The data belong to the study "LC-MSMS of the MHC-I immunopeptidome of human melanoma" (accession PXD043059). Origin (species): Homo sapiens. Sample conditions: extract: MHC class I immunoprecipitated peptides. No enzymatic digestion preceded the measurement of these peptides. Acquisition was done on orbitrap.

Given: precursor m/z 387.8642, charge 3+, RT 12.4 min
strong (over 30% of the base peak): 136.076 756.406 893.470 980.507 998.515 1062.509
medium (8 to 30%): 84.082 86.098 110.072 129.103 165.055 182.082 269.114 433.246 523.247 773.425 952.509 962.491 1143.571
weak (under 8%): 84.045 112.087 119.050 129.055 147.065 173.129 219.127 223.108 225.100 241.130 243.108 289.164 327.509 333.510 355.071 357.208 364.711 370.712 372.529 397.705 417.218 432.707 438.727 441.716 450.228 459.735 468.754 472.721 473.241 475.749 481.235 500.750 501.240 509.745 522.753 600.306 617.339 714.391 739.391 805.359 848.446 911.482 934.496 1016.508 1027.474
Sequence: VTRNERHSY (prob. 0.99)
Mass error: +1.8 ppm
Share of listed intensity explained: 60%
Bond coverage: 7 of 8
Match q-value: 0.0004
Stretches of unproven order: N4-E5
Assignments: E-H2O immonium 84.045 | H immonium 110.072 | R-NH3 immonium 112.087 | Y immonium 136.076 | a2 173.129 | y1 182.082 | internal-HS 225.100 | y2 269.114 | b7-NH3^2 438.727 | y7-NH3^2 472.721 | y7^2 481.235 | internal-TRNE 501.240 | y8-H2O^2 522.753 | y8-NH3^2 523.247 | b5 600.306 | b6-NH3 739.391 | b6 756.406 | y6 805.359 | b7 893.470 | a8 952.509 | b8-H2O 962.491 | b8 980.507 | y8 1062.509